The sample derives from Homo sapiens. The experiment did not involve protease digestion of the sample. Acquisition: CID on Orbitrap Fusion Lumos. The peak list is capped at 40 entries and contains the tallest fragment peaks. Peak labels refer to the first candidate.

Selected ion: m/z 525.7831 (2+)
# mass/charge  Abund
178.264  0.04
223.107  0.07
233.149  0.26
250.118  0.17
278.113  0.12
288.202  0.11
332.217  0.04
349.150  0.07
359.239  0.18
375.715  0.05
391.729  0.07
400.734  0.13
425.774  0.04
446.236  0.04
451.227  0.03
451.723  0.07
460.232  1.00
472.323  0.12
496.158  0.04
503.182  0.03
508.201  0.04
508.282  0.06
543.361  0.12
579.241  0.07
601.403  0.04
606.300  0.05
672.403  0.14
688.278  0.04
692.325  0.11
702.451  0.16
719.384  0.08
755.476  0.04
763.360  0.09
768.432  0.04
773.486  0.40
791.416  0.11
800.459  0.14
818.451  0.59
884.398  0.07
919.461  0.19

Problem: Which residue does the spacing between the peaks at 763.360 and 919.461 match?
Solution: The two peaks differ by 156.101; this matches arginine (R), residue mass 156.101.

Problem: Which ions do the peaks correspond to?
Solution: 288.202 is y2+ +RL, 359.239 is y3+ +A, 472.323 is y4+ +L, 543.361 is y5+ +A, 672.403 is y6+ +E, 800.459 is y7+ +Q, 400.734 is y7++, 508.201 is b4+, 579.241 is b5+ +A, 692.325 is b6+ +L, 763.360 is b7+ +A, 919.461 is b8+ +R, 460.232 is b8++, 391.729 is y7-H2O++, 451.227 is b8-H2O++, 451.723 is b8-NH3++, 223.107 is a2+

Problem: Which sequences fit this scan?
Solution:
  SYQEALARL - 0.99
Looks chimeric with: NYATRIVTL, charge 2, m/z 525.80; its peaks: 233.149 is y2+, 278.113 is b2+, 332.217 is y3+, 349.150 is b3+, 601.403 is y5+, 606.300 is b5+, 702.451 is y6+, 719.384 is b6+, 773.486 is y7+, 818.451 is b7+